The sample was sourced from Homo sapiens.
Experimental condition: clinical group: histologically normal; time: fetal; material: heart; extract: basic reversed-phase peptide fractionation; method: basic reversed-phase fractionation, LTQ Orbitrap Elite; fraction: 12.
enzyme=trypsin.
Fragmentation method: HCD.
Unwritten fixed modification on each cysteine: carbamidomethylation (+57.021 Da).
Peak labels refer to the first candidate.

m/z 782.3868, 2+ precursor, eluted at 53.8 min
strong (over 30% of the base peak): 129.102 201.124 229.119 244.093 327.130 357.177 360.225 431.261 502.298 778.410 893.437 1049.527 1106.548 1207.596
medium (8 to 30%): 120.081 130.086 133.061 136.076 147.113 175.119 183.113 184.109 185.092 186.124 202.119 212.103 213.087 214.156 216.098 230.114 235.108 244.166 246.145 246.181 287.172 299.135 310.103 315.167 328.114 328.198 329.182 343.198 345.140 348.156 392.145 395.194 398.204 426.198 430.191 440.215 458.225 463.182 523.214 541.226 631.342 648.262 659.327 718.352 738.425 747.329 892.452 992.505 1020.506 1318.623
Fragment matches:
147.11  y1+ +K
246.18  y2+ +V
360.23  y3+ +N
431.26  y4+ +A
502.30  y5+ +A
631.34  y6+ +Q[Deamidated]
778.41  y7+ +F
893.44  y8+ +D
992.51  y9+ +V
1049.53  y10+ +G
1106.55  y11+ +G
1207.60  y12+ +T
229.12  b2+ +LD
357.18  b3+ +Q
458.23  b4+ +T
129.10  y1-H2O+
130.09  y1-NH3+
343.20  y3-NH3+
1318.62  y13-NH3+
659.33  y13-H2O++
440.22  b4-H2O+
201.12  a2+
329.18  a3+
202.12  internal QT-CO
212.10  internal QT-H2O
216.10  internal TGG
230.11  internal QT
244.09  internal DQ
315.17  internal TGGV
327.13  internal DQT-H2O
345.14  internal DQT
348.16  internal FQ[Deamidated]A
392.15  internal DFQ[Deamidated]
463.18  internal DFQ[Deamidated]A
120.08  F immonium
Candidate: LDQTGGVDFQ[Deamidated]AANVK [high]
Modified residues: deamidation on Q10
Share of listed intensity explained: 75%
Measured neutral mass: 1562.759 Da
Residues whose order the peaks leave open: L1-D2